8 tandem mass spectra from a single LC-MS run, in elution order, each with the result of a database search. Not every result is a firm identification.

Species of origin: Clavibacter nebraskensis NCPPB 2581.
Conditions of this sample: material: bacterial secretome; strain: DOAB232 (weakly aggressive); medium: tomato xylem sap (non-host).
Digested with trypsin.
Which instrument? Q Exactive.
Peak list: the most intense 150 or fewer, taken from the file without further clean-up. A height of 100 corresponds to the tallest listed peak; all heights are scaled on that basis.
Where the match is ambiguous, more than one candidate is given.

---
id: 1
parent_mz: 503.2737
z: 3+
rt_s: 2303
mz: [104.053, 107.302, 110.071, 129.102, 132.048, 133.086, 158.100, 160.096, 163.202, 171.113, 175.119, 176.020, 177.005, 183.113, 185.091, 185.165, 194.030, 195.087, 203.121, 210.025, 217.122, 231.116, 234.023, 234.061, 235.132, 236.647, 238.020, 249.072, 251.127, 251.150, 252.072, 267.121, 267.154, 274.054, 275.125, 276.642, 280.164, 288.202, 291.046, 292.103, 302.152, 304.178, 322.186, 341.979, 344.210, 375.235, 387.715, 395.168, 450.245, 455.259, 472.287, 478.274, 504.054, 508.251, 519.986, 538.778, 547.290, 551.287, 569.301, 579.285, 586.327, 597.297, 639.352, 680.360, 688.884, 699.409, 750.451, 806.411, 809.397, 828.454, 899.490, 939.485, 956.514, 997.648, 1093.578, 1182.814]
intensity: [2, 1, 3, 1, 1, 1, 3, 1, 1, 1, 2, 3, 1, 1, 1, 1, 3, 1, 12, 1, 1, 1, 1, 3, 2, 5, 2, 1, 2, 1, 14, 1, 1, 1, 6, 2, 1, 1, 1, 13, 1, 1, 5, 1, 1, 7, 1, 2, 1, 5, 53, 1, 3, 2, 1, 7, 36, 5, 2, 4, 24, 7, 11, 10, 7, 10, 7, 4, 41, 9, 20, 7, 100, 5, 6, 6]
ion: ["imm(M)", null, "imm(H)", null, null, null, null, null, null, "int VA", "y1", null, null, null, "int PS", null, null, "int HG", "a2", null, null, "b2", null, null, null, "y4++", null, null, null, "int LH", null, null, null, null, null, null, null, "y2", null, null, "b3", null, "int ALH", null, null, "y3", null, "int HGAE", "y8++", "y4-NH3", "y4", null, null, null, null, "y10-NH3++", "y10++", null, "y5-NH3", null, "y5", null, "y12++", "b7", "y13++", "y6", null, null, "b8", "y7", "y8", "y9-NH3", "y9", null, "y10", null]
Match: MVALHGAELNPSIR (99%)
Monoisotopic mass: 1506.7977 Da
Matched intensity: 78%
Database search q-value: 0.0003

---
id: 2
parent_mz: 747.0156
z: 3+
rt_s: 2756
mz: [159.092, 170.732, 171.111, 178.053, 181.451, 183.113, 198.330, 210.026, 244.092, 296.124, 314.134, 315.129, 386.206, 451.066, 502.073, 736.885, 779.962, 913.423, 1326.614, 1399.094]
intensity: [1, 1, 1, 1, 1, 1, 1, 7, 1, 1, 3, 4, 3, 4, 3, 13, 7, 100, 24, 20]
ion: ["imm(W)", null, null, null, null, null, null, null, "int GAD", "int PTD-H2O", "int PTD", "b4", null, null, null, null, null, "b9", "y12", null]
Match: AGADVPTDWDSYEAAC[Carbamidomethyl]AALKK (60%)

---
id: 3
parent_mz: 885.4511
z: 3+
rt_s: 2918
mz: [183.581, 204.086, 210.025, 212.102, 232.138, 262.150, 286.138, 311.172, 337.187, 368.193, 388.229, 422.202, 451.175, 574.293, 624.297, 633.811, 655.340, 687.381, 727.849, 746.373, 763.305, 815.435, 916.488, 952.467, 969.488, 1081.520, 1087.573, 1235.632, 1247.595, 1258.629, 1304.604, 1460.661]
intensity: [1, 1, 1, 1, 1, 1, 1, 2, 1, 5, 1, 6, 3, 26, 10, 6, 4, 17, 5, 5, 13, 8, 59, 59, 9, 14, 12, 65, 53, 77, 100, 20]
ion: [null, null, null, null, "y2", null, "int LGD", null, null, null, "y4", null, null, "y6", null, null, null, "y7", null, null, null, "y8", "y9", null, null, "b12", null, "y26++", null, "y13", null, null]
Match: LADGATHLSSGATTLGDGITQLGEGVGR (90%)
Monoisotopic mass: 2653.3307 Da
Matched intensity: 46%
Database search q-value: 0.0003

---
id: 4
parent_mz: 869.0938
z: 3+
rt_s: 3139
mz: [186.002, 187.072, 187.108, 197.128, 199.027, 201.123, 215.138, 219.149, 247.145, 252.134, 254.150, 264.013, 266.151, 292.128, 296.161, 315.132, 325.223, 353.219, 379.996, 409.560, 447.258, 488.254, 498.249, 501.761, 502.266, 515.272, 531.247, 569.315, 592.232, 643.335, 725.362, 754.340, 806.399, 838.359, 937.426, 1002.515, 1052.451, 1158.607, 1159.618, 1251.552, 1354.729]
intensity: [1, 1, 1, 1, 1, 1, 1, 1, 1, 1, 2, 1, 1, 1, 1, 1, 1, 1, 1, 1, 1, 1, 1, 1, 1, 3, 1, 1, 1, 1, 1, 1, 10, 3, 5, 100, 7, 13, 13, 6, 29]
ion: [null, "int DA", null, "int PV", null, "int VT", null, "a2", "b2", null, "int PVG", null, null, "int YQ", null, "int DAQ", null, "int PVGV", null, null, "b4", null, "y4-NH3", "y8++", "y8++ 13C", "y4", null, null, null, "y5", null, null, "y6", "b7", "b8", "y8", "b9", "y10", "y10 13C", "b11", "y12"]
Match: FVVTC[Carbamidomethyl]C[Carbamidomethyl]AVDAQPVGVPVYQPGWR (90%)
Monoisotopic mass: 2604.2617 Da
Matched intensity: 97%
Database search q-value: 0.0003

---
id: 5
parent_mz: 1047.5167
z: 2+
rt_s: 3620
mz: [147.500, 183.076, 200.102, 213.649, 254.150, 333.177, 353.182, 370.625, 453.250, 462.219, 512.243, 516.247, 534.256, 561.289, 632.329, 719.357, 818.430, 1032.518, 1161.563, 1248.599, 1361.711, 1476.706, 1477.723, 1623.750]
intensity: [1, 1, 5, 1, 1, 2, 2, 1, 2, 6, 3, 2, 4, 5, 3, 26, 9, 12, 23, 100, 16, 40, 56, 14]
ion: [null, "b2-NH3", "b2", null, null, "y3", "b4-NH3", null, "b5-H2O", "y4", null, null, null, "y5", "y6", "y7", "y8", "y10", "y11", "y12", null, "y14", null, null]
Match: AQIGTFDLSEDVVSAVEADK (99%)
Monoisotopic mass: 2093.0164 Da
Matched intensity: 71%
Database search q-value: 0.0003

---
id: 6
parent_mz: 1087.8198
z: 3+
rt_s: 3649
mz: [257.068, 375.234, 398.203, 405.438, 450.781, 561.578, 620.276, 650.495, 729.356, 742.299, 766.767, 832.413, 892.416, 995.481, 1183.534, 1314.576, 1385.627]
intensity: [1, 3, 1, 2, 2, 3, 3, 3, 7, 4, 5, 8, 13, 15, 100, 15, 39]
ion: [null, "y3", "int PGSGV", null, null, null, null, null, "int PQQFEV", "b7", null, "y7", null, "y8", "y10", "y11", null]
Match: DGSEPQQFEVFQSPGSGVAMGMYNLDDSIR (60%)

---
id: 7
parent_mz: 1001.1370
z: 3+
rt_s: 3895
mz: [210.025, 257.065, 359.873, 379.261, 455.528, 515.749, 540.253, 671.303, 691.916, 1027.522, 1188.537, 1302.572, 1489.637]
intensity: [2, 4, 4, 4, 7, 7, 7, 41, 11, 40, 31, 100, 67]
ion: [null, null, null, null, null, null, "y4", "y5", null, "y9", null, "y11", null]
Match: AQLGESYVLGGAGPNVWDC[Carbamidomethyl]SGLVMMAYR (60%)

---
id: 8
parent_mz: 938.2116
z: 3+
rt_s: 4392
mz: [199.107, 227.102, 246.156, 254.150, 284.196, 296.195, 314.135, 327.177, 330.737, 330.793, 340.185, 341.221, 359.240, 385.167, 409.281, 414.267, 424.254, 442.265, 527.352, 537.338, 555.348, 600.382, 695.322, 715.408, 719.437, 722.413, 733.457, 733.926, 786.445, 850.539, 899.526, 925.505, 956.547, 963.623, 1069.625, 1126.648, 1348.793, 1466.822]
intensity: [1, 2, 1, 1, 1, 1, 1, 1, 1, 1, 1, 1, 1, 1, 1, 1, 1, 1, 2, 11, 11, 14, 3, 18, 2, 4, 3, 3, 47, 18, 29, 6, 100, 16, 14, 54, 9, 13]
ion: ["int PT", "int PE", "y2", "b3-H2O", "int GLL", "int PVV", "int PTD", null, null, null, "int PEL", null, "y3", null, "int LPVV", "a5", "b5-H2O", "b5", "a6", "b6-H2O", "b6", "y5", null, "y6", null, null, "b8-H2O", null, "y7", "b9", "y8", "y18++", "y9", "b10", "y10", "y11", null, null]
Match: LGTGLLPVVLPTDAPELGLGLADLQIAR (90%)
Monoisotopic mass: 2811.6110 Da
Matched intensity: 90%
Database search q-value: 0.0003